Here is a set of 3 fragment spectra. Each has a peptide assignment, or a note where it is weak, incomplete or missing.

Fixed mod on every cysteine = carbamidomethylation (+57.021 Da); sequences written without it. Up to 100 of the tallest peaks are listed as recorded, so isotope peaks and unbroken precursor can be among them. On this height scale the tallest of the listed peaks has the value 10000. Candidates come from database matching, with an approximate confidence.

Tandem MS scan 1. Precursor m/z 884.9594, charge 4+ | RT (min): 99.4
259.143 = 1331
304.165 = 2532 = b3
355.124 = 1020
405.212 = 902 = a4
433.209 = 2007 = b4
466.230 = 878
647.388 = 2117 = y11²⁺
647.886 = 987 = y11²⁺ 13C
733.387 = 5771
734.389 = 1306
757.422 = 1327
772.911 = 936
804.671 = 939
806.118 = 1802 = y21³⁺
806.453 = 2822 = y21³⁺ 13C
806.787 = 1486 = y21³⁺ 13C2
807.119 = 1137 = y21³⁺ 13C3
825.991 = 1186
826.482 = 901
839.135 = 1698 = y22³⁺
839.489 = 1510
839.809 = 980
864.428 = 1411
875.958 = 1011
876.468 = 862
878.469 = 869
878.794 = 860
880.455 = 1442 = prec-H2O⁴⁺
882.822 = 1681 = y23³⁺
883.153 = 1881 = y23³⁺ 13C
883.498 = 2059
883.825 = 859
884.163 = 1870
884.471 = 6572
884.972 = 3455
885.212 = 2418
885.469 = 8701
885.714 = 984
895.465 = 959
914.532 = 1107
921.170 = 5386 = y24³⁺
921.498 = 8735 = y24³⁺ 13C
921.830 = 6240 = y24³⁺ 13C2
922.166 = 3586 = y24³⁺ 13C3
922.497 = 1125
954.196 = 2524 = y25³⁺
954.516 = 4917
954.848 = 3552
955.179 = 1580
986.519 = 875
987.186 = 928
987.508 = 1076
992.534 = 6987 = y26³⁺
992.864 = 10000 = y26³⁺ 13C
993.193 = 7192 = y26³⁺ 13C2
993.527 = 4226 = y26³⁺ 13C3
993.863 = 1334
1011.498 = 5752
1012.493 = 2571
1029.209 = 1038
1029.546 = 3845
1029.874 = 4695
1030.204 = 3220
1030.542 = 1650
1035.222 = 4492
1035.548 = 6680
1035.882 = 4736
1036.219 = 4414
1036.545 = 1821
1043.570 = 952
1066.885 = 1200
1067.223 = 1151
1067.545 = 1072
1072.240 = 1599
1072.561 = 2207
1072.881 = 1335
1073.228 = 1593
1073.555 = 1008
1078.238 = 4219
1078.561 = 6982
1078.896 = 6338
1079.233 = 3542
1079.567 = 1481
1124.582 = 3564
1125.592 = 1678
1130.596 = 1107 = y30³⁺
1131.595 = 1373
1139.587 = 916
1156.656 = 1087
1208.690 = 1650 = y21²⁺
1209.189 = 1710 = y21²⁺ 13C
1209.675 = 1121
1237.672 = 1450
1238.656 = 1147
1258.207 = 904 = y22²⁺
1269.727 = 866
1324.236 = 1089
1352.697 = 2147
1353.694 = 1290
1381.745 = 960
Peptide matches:
* FGVEQ(+0.98)DVDMVFASFIRKASDVHEVRKVLGEK (prob. 60%)
* FGVEQDVDMVFASFIRKASDVHEVRKVLGEK selected as M+1 (prob. 30%)
The 1 Da shift has two readings: isotope or deamidation.

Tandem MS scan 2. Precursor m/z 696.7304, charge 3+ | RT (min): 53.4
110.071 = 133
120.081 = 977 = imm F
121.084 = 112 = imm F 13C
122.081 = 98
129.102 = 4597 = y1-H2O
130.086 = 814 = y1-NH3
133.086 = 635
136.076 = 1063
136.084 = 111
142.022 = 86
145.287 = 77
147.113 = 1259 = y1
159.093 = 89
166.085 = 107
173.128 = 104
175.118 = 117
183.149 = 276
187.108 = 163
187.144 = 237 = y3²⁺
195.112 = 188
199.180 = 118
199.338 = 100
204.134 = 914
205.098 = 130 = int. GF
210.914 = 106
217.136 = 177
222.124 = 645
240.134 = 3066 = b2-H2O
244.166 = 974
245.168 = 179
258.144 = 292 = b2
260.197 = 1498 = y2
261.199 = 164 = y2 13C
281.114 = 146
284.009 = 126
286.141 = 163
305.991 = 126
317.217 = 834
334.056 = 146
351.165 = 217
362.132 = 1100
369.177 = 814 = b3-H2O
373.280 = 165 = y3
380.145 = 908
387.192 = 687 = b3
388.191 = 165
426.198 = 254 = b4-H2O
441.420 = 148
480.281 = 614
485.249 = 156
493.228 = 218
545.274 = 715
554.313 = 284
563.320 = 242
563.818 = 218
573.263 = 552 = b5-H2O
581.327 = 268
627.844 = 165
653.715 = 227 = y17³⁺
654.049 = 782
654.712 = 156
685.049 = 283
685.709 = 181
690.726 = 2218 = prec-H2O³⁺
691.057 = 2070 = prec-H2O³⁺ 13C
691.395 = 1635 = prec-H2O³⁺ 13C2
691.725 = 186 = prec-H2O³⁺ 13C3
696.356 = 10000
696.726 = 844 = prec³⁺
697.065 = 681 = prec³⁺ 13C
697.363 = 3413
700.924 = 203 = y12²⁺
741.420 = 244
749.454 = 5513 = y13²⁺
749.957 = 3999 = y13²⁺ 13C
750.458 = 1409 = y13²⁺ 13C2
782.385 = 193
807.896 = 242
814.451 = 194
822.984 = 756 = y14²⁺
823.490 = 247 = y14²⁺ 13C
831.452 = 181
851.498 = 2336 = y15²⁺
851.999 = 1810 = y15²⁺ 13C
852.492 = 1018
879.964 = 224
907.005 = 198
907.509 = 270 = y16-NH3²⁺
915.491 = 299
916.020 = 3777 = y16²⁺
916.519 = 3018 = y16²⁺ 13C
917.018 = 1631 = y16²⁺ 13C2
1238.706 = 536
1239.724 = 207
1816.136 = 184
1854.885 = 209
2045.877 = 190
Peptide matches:
* EKEGFPITSLREINTILK (prob. 90%)
Chemical formula: C94H158N24O29; Backbone bonds with an ion: 9 of 17; Stretches of unproven order: I7-T15

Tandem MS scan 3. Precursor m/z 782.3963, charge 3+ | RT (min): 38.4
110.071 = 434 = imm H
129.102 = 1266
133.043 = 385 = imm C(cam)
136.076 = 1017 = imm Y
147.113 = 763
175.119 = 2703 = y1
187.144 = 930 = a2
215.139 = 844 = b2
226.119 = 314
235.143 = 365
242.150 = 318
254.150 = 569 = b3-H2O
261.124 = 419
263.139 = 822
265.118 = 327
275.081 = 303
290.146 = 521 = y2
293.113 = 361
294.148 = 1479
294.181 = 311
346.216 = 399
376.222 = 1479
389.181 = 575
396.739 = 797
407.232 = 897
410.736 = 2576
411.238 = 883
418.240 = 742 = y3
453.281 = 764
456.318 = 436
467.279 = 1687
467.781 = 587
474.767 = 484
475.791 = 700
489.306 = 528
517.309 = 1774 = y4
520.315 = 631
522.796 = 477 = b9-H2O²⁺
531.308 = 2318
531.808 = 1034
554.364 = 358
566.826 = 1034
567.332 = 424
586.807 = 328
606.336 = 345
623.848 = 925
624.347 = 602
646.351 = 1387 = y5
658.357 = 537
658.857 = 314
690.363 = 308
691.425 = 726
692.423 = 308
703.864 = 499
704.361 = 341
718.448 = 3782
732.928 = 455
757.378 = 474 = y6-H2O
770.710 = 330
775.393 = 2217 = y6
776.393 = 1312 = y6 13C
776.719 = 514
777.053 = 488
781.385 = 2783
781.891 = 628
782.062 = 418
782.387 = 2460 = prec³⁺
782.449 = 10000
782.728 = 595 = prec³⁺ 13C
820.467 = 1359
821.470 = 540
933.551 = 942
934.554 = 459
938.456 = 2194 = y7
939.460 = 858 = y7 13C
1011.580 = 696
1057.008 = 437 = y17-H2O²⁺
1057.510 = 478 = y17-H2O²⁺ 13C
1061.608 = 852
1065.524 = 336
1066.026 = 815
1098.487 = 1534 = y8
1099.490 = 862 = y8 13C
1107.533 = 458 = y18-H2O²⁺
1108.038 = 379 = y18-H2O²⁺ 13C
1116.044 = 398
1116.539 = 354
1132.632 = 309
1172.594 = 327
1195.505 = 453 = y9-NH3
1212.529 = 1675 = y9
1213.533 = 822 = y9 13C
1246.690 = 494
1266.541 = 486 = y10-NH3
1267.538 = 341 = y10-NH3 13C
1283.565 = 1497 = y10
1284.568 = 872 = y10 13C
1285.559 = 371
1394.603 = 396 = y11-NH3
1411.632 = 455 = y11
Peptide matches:
* LTGIK(+42.01)HELQANCYEEVKDR (prob. 80%)
* (+42.01)-LTGIKHELQANCYEEVKDR (prob. 10%)
Positional isomers that this scan does not fully resolve.

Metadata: The sample is from Homo sapiens. The digestion used trypsin. Note that fragmentation was by HCD.